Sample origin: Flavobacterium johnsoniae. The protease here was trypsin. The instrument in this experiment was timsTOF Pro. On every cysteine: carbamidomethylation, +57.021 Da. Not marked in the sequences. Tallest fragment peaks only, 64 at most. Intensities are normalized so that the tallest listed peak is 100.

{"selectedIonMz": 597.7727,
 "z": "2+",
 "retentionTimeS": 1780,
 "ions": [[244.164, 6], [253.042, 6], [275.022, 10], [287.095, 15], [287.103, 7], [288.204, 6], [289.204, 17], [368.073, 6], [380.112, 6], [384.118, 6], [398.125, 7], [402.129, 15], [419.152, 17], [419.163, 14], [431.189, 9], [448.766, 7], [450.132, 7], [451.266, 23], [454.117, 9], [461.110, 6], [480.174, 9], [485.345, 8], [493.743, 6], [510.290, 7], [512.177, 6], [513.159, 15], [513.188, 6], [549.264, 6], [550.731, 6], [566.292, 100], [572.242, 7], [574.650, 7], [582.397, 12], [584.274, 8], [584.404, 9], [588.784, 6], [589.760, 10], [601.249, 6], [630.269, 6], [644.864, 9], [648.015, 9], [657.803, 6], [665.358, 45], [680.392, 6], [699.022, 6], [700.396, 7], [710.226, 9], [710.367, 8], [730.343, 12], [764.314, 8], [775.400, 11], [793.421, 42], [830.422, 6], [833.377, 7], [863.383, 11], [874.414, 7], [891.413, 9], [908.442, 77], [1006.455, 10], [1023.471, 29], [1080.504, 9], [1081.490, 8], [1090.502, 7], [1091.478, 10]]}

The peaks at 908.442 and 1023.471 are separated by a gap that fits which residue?
Taking the difference yields 115.029, in agreement with aspartate (D), residue mass 115.027.

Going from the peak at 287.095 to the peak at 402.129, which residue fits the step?
A gap of 115.034 fits aspartate (D), residue mass 115.027.

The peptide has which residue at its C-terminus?
R = arginine.

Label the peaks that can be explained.
287.095 is b3 | 288.204 is y2 | 384.118 is b4-18 | 402.129 is b4 | 451.266 is y3 | 512.177 is b5-18 | 513.159 is b5-17 | 549.264 is y4-17 | 566.292 is y4 | 665.358 is y5 | 775.400 is y6-18 | 793.421 is y6 | 891.413 is y7-17 | 908.442 is y7 | 1006.455 is y8-17 | 1023.471 is y8 | 1080.504 is y9

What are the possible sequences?
1. NGDDQVDYLR [0.99]

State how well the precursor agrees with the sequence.
The computed m/z is 597.7729; the error is therefore -0.4 ppm.

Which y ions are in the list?
y2, y3, y4, y5, y6, y7, y8 and y9.

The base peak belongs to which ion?
Assignment for m/z 566.292: y4, i.e. the last 4 residues (DYLR), charge 1+.

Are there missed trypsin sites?
None present.